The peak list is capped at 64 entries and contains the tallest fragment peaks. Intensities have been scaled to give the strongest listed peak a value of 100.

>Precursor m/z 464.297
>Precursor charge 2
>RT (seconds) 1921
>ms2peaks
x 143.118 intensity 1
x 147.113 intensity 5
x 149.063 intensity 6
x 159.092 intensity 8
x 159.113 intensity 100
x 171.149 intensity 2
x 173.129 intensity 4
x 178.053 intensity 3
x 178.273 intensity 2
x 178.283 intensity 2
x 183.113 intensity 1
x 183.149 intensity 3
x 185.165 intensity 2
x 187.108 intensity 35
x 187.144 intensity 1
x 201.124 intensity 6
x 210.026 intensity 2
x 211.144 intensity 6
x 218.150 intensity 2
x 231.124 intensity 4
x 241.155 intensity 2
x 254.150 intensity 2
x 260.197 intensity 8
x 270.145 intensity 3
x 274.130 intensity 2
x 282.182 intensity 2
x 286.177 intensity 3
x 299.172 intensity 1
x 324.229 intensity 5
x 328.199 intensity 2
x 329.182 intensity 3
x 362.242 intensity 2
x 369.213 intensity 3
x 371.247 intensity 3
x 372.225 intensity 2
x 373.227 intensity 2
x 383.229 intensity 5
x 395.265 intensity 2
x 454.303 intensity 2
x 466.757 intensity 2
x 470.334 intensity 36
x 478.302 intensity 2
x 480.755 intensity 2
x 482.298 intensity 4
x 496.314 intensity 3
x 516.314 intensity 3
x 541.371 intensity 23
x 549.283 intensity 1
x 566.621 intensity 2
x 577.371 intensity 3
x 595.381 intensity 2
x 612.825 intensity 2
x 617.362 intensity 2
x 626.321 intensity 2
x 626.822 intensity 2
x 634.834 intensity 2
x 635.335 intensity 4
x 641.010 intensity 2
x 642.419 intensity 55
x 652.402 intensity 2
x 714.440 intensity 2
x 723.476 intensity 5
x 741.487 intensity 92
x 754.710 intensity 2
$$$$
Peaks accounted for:
147.113 y1 +K
260.197 y2 +I
470.334 y4 +PI
541.371 y5 +A
642.419 y6 +T
741.487 y7 +V
371.247 y7^2
187.108 b2 +SV
286.177 b3 +V
723.476 y7-H2O
362.242 y7-H2O^2
369.213 b4-H2O
159.113 a2
173.129 int(VT-CO)
183.113 int(VT-H2O)
183.149 int(PI-CO)
201.124 int(VT)
211.144 int(PI)
270.145 int(TAP)
282.182 int(API)
324.229 int(PII)
383.229 int(TAPI)
395.265 int(APII)
Rank 1: SVVTAPIIK
Posterior probability: 99%
Formula: C43H78N10O12
Calculated mass: 926.5801 Da
Intensity explained: 80%
Bonds covered: 6 of 8
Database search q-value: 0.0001

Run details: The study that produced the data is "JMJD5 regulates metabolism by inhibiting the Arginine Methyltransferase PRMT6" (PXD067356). Species listed for the study: Homo sapiens and Mus musculus. The sample: genotype: JMJD5 wild type. The digesting enzyme was trypsin. Fragmentation by HCD; spectra measured on Orbitrap Fusion Lumos.